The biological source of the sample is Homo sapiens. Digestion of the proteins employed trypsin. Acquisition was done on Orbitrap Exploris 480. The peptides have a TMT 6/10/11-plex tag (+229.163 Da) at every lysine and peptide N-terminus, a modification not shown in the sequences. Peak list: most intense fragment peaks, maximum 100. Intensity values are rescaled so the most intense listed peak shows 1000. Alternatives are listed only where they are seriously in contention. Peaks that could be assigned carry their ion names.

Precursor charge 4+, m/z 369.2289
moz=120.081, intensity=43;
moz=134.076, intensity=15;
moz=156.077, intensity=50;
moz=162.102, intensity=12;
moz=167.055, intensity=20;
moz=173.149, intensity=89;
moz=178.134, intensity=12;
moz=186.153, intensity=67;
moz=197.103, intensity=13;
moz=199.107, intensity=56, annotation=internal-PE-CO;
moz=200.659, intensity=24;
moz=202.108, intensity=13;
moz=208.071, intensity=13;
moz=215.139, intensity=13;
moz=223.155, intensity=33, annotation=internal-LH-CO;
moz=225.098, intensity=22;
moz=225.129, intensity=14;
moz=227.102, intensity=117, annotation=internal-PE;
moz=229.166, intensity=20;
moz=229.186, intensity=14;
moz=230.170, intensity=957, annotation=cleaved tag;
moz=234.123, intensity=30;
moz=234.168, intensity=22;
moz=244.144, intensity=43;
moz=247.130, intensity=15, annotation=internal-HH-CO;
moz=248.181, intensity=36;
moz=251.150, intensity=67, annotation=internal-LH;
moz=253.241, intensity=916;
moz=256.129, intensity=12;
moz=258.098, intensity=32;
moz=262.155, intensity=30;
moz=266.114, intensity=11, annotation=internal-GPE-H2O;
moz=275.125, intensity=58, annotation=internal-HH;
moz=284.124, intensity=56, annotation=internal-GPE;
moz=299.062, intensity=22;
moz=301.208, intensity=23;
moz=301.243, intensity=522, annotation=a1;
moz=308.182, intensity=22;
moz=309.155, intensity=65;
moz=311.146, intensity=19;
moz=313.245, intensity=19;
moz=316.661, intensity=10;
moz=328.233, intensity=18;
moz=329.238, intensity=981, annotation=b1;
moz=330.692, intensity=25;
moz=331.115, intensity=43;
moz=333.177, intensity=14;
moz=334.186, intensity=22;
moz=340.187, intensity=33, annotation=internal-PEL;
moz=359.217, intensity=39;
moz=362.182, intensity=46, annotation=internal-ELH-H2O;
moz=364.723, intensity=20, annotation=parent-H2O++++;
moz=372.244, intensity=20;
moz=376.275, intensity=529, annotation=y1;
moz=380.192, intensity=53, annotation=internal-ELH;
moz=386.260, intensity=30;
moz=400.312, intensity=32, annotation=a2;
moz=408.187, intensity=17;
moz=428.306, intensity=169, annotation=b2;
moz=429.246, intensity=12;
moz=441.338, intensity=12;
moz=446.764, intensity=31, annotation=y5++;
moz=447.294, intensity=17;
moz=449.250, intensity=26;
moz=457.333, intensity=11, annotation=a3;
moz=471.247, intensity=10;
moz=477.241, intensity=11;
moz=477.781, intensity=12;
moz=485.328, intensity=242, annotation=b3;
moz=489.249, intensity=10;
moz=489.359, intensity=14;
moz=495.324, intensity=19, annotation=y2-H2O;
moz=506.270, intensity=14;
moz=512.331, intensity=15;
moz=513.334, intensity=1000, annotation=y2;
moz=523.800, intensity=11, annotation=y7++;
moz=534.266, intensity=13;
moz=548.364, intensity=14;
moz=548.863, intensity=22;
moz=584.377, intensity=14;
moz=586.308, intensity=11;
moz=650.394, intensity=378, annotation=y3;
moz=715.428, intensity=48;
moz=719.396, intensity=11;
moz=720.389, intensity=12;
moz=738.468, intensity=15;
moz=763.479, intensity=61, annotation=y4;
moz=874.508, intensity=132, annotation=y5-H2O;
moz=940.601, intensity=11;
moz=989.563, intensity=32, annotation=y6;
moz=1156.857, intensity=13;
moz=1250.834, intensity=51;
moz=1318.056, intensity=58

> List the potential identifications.
VVGPELHHK [99%]

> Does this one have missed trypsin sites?
No site was missed.

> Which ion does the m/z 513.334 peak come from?
The ion y2 accounts for m/z 513.334: the last 2 residues (HK), charge 1+.

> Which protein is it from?
Plectin (PLEC, Q15149), residues 2895 to 2903.

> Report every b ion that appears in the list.
b1, b2 and b3.